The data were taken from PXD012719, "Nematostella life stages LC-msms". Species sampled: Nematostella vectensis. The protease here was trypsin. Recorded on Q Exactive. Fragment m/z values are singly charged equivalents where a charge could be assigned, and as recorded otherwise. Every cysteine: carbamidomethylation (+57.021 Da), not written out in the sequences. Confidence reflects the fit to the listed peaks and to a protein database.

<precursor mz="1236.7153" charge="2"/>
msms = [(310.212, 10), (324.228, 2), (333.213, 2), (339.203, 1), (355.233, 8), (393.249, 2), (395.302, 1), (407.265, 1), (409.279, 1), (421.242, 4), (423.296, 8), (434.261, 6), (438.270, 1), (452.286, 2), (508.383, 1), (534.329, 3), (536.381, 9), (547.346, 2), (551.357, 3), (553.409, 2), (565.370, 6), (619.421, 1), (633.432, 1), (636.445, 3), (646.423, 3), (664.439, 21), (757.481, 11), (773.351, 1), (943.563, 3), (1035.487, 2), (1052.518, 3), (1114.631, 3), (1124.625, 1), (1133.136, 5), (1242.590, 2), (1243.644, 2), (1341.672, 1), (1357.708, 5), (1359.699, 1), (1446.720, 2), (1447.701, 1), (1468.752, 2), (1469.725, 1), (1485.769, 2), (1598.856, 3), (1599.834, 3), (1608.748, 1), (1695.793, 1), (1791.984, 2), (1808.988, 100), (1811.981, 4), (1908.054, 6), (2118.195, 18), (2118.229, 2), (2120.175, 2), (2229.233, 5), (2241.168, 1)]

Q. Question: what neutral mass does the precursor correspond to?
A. Take the m/z, subtract 1.00728, multiply what remains by 2, and you get 2471.416 Da.

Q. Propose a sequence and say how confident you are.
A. LLQPLVPILQNEGNWPLLTVSK (prob. 99%)

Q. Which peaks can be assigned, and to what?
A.
310.212 → internal-PLV
324.228 → internal-PIL
333.213 → y3
339.203 → internal-LQP
355.233 → b3
407.265 → internal-PLVP
423.296 → internal-LVPI
434.261 → y4
438.270 → internal-QPLV
452.286 → b4
547.346 → y5
565.370 → b5
633.432 → internal-PLVPIL
636.445 → a6
646.423 → b6-H2O
664.439 → b6
757.481 → y7
943.563 → y8
1114.631 → y10
1357.708 → y12
1468.752 → y13-NH3
1485.769 → y13
1598.856 → y14
1808.988 → y16
1908.054 → y17
2118.195 → y19
2229.233 → y20-NH3

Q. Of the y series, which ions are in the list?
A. y3, y4, y5, y7, y8, y10, y12, y13, y14, y16, y17 and y19.

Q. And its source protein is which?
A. Coatomer subunit alpha (NEMVEDRAFT_v1g187173, A7S9A4), residues 797 to 818 (shared; other genes: 1).

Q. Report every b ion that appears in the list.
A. b3, b4, b5 and b6.